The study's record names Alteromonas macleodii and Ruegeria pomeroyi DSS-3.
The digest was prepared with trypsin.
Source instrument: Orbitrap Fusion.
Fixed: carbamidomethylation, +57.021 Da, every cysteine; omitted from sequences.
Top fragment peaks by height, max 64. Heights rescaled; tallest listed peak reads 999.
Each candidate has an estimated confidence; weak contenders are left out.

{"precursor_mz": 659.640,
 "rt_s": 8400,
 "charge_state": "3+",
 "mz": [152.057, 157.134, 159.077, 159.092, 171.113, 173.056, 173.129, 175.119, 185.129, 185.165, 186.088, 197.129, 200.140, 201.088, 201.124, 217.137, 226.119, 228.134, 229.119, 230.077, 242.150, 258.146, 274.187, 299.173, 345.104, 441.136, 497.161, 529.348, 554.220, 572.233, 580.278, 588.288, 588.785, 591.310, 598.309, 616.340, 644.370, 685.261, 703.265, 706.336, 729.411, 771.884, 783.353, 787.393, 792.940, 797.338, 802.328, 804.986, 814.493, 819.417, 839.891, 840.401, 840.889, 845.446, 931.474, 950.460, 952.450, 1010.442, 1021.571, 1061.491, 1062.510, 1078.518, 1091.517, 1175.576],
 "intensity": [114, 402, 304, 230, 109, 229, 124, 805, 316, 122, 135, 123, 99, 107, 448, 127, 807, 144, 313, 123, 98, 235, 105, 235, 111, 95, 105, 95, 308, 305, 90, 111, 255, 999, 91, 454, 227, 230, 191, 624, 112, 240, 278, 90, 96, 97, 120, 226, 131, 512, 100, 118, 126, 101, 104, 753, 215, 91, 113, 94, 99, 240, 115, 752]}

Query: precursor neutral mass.
The neutral mass is 1975.898 Da, from (m/z − 1.00728) × 3.

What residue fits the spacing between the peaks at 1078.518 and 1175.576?
Difference 97.058, in line with proline (P) (residue mass 97.053).

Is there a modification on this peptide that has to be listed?
No, none.

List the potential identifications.
DGGDGGLMVPQMIDWMVR
Est. probability: 0.99
Runners-up: none found

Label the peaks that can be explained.
591.310 -> y4 | 226.119 -> int. PQ | 175.119 -> y1 | 950.460 -> y7 | 1175.576 -> y9 | 706.336 -> y5 | 819.417 -> y6 | 201.124 -> int. ID-CO | 229.119 -> int. ID | 554.220 -> b7-H2O | 572.233 -> b7 | 1078.518 -> y8 | 159.092 -> imm(W) | 685.261 -> b8-H2O | 173.056 -> b2 | 703.265 -> b8 | 228.134 -> int. GGL | 197.129 -> int. VP | 230.077 -> b3 | 345.104 -> b4 | 588.288 -> y9²⁺ | 171.113 -> int. GL | 274.187 -> y2 | 441.136 -> b6-H2O | 1061.491 -> y8-NH3

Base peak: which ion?
m/z 591.310 is due to y4, that is, the last 4 residues (WMVR), charge 1+.

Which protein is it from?
6-phosphogluconate dehydrogenase domain protein (SPO2428, Q5LQR0, Ruegeria pomeroyi), residues 278 to 295.

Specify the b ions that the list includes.
b2, b3, b4, b7 and b8.

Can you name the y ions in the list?
y1, y2, y4, y5, y6, y7, y8 and y9.